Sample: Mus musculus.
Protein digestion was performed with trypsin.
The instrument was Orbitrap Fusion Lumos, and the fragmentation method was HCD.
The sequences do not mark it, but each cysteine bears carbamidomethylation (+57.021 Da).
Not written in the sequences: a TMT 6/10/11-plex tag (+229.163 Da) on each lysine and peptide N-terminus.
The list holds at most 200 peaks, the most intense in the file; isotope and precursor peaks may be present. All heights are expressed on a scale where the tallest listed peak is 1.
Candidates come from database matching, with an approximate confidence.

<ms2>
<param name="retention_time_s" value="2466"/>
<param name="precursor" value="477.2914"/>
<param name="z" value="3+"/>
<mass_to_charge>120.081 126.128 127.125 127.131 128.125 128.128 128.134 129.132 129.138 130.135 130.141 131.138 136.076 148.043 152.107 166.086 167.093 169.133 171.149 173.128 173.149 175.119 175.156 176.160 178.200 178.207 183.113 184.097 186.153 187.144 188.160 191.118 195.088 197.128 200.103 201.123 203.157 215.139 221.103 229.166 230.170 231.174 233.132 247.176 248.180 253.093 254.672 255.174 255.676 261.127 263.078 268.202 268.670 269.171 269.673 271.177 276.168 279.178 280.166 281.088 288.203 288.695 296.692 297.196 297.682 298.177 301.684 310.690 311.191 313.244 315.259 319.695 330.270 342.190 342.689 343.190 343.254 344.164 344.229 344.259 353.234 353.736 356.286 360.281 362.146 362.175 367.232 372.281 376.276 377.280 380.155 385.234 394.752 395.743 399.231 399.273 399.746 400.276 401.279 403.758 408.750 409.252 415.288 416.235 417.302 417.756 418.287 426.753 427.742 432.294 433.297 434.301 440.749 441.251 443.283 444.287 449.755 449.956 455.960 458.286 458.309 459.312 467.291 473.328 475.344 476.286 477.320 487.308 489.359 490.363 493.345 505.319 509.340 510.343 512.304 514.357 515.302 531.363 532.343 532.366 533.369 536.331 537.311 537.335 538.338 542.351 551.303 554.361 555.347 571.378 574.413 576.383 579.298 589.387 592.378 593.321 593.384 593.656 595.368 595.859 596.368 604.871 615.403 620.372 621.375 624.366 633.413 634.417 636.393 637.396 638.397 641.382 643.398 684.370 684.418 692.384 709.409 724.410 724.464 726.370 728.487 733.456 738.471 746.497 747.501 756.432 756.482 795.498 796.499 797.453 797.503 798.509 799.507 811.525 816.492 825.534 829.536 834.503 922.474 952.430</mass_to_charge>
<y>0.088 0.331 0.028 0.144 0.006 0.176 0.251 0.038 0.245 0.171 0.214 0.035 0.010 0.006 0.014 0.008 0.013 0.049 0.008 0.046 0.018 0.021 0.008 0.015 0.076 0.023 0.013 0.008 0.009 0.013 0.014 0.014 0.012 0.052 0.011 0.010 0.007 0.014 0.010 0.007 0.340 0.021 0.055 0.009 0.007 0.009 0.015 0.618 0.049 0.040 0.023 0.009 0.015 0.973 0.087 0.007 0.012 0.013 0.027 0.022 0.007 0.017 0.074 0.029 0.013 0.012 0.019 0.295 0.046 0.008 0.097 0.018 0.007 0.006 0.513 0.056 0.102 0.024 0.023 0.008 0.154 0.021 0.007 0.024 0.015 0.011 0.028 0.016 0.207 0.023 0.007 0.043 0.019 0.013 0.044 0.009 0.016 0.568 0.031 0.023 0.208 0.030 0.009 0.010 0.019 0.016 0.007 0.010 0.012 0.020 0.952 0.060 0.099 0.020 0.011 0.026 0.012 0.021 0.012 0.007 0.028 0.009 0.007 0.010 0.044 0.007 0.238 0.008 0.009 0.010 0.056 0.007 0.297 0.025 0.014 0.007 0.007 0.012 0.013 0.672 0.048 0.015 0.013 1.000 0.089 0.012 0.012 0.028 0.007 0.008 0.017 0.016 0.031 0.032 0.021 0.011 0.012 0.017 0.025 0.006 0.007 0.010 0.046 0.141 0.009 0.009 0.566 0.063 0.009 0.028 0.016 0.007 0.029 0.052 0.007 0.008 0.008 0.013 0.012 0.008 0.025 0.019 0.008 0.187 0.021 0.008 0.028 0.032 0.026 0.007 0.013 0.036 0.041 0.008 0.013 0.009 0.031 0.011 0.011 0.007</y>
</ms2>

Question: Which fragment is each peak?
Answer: 537.335 [b3], 269.171 [b3^2+], 433.297 [y2], 532.366 [y3], 400.276 [b2], 633.413 [y4], 342.689 [b4^2+], 230.170 [tag ion], 126.128 [reporter ion], 509.340 [a3], 128.134 [reporter ion], 129.138 [reporter ion], 130.141 [reporter ion], 376.276 [y1], 746.497 [y5], 128.128 [reporter ion], 130.135 [reporter ion], 127.131 [reporter ion], 620.372 [b4-CH4SO], 343.254 [b1], 440.749 [b6-H2O^2+], 315.259 [a1], 538.338 [b3 isotope], 269.673 [b3^2+ isotope], 634.417 [y4 isotope], 434.301 [y2 isotope], 343.190 [b4^2+ isotope], 233.132 [internal M(+15.99)L-CO], 197.128 [internal LT-H2O], 684.370 [b4], 533.369 [y3 isotope], 173.128 [internal TV-CO], 615.403 [y4-H2O], 399.231 [b5^2+], 261.127 [internal M(+15.99)L], 129.132 [reporter ion], 131.138 [reporter ion], 829.536 [y6-CH4SO], 401.279 [b2 isotope], 127.125 [reporter ion], 728.487 [y5-H2O], 510.343 [a3 isotope], 344.164 [internal M(+15.99)LT-H2O], 377.280 [y1 isotope], 747.501 [y5 isotope], 231.174 [tag ion isotope], 441.251 [b6-H2O^2+ isotope], 733.456 [b5-CH4SO], 372.281 [a2], 215.139 [internal LT], 167.093 [internal GH-CO], 187.144 [internal LT-CO], 183.113 [internal TV-H2O], 455.960 [p-CH4SO^3+], 195.088 [internal GH], 449.755 [b6^2+], 362.175 [internal M(+15.99)LT], 834.503 [b6-CH4SO], 201.123 [internal TV], 621.375 [b4-CH4SO isotope], 415.288 [y2-H2O], 344.259 [b1 isotope], 514.357 [y3-H2O], 797.453 [b5], 128.125 [reporter ion]

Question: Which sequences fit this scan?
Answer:
1) IGHM(+15.99)LTVGK (very strong)